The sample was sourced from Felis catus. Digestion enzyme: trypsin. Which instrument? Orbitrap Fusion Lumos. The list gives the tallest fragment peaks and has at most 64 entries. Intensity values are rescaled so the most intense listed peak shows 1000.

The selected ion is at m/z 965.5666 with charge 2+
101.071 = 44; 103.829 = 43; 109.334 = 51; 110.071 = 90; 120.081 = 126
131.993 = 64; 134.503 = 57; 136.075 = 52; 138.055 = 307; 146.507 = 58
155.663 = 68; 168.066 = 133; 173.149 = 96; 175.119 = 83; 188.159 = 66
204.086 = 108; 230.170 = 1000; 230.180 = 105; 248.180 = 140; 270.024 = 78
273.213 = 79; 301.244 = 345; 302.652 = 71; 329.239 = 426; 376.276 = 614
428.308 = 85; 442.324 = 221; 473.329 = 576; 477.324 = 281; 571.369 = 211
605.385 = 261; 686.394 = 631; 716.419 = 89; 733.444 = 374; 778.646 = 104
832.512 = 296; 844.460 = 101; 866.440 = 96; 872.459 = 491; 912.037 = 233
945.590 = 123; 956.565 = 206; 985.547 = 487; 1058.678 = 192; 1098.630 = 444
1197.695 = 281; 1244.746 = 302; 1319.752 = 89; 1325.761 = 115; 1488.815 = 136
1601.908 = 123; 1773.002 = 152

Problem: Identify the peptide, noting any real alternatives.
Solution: [TMT6plex]-VLEDGELLVQQTK[TMT6plex], confident

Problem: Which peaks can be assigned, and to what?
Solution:
230.170 cleaved tag
686.394 b4
376.276 y1
872.459 b6
985.547 b7
1098.630 b8
329.239 b1
733.444 y4
301.244 a1
1244.746 y9
832.512 y5
477.324 y2
1197.695 b9
605.385 y3
442.324 b2
571.369 b3
956.565 precursor-H2O++
1058.678 y7
1488.815 y11
945.590 y6
1601.908 y12
1325.761 b10
844.460 a6
716.419 y4-NH3
101.071 Imm-Q

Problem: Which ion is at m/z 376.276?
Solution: At m/z 376.276 the ion is y1, which denotes the last residue (K), charge 1+.

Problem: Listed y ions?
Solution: y1, y2, y3, y4, y5, y6, y7, y9, y11 and y12.

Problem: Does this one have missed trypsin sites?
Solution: None were missed.

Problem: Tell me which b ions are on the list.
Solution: b1, b2, b3, b4, b6, b7, b8, b9 and b10.